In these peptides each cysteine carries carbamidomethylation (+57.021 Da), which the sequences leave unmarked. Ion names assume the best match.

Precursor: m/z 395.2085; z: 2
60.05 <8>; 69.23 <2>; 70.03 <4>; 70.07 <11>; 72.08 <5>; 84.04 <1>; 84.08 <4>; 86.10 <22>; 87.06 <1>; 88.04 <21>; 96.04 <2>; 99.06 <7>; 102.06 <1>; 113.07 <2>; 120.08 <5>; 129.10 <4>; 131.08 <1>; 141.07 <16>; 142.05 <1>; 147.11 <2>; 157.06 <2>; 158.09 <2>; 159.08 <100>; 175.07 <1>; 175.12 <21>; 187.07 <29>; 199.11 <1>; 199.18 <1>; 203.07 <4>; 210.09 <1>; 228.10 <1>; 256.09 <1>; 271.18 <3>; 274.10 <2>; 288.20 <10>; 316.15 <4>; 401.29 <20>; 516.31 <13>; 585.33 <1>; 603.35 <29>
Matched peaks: immonium S = 60.05 | immonium L/I = 86.10 | a(1) = 88.04 | y(1)-NH3 = 158.09 | a(2) = 159.08 | internal SD-CO = 175.07 | y(1) = 175.12 | b(2) = 187.07 | internal SD = 203.07 | b(3)-H2O = 256.09 | y(2)-NH3 = 271.18 | b(3) = 274.10 | y(2) = 288.20 | internal SDL = 316.15 | y(3) = 401.29 | y(4) = 516.31 | y(5)-H2O = 585.33 | y(5) = 603.35
Peptide: DASDLLR
ID confidence: confident, 99%
Modified residues: none
Molecular formula: C32H56N10O13
Mass error: -0.5 ppm
Intensity explained: 79%
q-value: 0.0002
Species: Escherichia coli
Precursor neutral mass: 788.402 Da
Order not fixed by the main ion series: D1-A2

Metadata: The sample derives from Escherichia coli. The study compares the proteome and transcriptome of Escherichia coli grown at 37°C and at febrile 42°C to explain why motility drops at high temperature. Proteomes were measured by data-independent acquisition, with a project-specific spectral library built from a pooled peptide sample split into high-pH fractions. The sample: run type: fraction series; material: cells; pool: peptides of all growth temperatures (37°C and 42°C); extract: high pH reversed-phase peptide fraction. Proteolysis was carried out with trypsin. Mass spectrometer: Q Exactive.